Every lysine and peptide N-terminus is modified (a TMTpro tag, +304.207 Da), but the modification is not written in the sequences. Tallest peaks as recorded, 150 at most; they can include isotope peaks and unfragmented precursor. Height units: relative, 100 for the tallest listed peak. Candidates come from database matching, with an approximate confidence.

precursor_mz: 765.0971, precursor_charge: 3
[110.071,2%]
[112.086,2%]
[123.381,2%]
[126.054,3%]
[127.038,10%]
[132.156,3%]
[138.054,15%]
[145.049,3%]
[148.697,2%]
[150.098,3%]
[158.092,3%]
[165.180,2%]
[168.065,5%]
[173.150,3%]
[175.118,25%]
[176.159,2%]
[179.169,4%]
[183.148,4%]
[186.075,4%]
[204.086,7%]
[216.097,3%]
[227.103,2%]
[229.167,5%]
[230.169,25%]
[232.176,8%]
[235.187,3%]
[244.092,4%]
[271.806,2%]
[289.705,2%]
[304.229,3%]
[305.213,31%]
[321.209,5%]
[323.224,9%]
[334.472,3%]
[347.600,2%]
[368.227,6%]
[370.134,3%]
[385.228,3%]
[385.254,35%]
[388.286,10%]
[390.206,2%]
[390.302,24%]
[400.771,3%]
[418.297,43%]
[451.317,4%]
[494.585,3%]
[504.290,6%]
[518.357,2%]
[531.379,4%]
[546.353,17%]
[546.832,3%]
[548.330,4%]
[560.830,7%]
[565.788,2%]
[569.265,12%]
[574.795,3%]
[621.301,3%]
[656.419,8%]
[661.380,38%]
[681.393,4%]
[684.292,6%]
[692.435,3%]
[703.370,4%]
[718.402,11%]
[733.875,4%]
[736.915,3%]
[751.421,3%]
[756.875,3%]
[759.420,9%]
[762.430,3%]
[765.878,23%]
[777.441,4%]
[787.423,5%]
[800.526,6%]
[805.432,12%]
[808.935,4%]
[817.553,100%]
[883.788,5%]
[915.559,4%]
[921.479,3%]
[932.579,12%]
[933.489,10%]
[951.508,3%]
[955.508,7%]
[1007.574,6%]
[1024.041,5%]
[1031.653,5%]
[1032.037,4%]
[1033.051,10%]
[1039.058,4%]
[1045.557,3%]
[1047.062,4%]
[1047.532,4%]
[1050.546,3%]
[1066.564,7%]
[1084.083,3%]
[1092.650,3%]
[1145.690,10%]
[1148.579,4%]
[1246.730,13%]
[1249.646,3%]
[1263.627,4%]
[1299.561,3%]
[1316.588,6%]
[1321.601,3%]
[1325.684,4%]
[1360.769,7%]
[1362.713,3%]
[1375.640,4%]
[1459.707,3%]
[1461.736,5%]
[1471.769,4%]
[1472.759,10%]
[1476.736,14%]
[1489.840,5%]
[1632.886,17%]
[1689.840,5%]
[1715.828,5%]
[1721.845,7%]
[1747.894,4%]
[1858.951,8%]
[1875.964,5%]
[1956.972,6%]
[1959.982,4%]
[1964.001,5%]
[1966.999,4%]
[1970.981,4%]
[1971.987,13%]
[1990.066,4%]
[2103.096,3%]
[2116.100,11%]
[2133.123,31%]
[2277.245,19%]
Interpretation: IQDGSQNTNVDKPLR, 0.99
PTMs: only the fixed ones | Elemental formula: C85[13C]14H167N25[15N]4O32 | Matched intensity: 47% | Bond coverage: 13 of 14 | From protein: Far upstream element-binding protein 2 (Khsrp, Q3U0V1) | Taxon: Mus musculus | Precursor neutral mass: 2292.269 Da | Order not shown by the fragments: P13-L14
Explained peaks: y4 at 817.553 | b1 at 418.297 | b3 at 661.380 | y3 at 385.254 | cleaved tag at 305.213 | y1 at 175.118 | a1 at 390.302 | y12 at 1632.886 | b2 at 546.353 | y8 at 1246.730 | b5 at 805.432 | y5 at 932.579 | b4 at 718.402 | y7 at 1145.690 | b6 at 933.489 | parent-17^3 at 759.420 | y14-17 at 1858.951 | y9 at 1360.769 | y3-17 at 368.227 | y4-17 at 800.526 | b5-18 at 787.423 | y6 at 1031.653 | y14 at 1875.964 | b7 at 1047.532 | y5-17 at 915.559 | b8 at 1148.579 | internal QD at 244.092 | a5 at 777.441 | internal DK at 548.330 | internal SQ at 216.097 | y4-17^2 at 400.771 | y1-17 at 158.092 | a2 at 518.357 | immonium R-17 at 112.086

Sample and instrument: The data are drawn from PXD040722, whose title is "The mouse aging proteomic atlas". The biological source of the sample is Mus musculus. The sample: strain: C57BL/6J; genotype: wild type; mixed in run: ages 6, 15, 24 and 30 months. Digestion enzyme: trypsin. Instrument = Orbitrap Fusion Lumos.